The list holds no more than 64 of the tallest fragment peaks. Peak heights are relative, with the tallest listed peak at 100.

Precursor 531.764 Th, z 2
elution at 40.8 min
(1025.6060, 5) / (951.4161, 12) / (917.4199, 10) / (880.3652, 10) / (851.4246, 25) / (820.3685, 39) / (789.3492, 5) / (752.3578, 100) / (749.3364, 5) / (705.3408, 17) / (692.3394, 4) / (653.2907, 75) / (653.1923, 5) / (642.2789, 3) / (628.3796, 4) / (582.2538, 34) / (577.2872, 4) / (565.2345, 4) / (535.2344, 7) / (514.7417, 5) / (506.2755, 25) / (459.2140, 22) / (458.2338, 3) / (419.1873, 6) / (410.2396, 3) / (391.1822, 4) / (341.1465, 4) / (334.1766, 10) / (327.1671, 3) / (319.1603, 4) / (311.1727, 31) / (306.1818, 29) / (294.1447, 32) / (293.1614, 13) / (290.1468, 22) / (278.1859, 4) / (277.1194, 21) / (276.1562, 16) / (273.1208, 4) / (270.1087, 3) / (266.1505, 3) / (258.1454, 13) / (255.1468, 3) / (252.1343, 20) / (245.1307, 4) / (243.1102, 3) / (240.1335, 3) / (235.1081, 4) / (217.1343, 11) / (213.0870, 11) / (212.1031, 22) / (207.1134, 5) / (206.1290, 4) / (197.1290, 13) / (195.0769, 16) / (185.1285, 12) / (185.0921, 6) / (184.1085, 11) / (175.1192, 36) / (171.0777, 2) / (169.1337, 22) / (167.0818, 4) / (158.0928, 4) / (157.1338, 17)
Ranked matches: {"NPVVAYEDR": "99%"}
Formula: C46H71N13O16 | Intensity explained: 55% | Bonds covered: 7 of 8 | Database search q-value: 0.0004 | Protein match: Alkaline phosphatase (THAPSDRAFT_260835, B8BQ67) | Position in protein: 204-212 | Observed mass: 1061.513 Da | Residues whose order the peaks leave open: N1-P2
Explained peaks:
(1025.6060, 5) (unassigned) / (951.4161, 12) (unassigned) / (917.4199, 10) (unassigned) / (880.3652, 10) (unassigned) / (851.4246, 25) (y7) / (820.3685, 39) (unassigned) / (789.3492, 5) (unassigned) / (752.3578, 100) (y6) / (749.3364, 5) (unassigned) / (705.3408, 17) (unassigned) / (692.3394, 4) (unassigned) / (653.2907, 75) (y5) / (653.1923, 5) (unassigned) / (642.2789, 3) (unassigned) / (628.3796, 4) (unassigned) / (582.2538, 34) (y4) / (577.2872, 4) (unassigned) / (565.2345, 4) (unassigned) / (535.2344, 7) (unassigned) / (514.7417, 5) (unassigned) / (506.2755, 25) (unassigned) / (459.2140, 22) (unassigned) / (458.2338, 3) (unassigned) / (419.1873, 6) (y3) / (410.2396, 3) (b4) / (391.1822, 4) (unassigned) / (341.1465, 4) (unassigned) / (334.1766, 10) (int. VAY) / (327.1671, 3) (unassigned) / (319.1603, 4) (unassigned) / (311.1727, 31) (b3) / (306.1818, 29) (unassigned) / (294.1447, 32) (b3-NH3) / (293.1614, 13) (b3-H2O) / (290.1468, 22) (y2) / (278.1859, 4) (unassigned) / (277.1194, 21) (unassigned) / (276.1562, 16) (unassigned) / (273.1208, 4) (y2-NH3) / (270.1087, 3) (unassigned) / (266.1505, 3) (unassigned) / (258.1454, 13) (unassigned) / (255.1468, 3) (unassigned) / (252.1343, 20) (unassigned) / (245.1307, 4) (unassigned) / (243.1102, 3) (unassigned) / (240.1335, 3) (unassigned) / (235.1081, 4) (int. AY) / (217.1343, 11) (unassigned) / (213.0870, 11) (unassigned) / (212.1031, 22) (b2) / (207.1134, 5) (int. AY-CO) / (206.1290, 4) (unassigned) / (197.1290, 13) (int. PV) / (195.0769, 16) (b2-NH3) / (185.1285, 12) (unassigned) / (185.0921, 6) (unassigned) / (184.1085, 11) (a2) / (175.1192, 36) (y1) / (171.0777, 2) (unassigned) / (169.1337, 22) (int. PV-CO) / (167.0818, 4) (unassigned) / (158.0928, 4) (y1-NH3) / (157.1338, 17) (unassigned)
Looks chimeric with: FPDGASVDEK (2+), giving b2 245.1307, y2 276.1562, y3 391.1822, y5 577.2872, y7 705.3408, y8 820.3685, y9 917.4199

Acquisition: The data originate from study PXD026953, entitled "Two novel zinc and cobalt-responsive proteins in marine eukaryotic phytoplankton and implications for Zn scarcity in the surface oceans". The study asks how marine diatoms respond at the proteome level to scarce zinc and cobalt, and identifies two Zn/Co responsive proteins (ZCRP-A and ZCRP-B). In this dataset, Thalassiosira pseudonana cultures grown with added zinc (no cobalt) or with a range of added cobalt (no zinc) were analysed by label-free global proteomics. Sample details: organism: Thalassiosira pseudonana; strain: CCMP1335; material: whole cells; treatment: cobalt added (no zinc); time: log phase; medium: EDTA-buffered trace metal seawater medium. Peptides were generated by digestion with trypsin. MS/MS acquired on Q Exactive.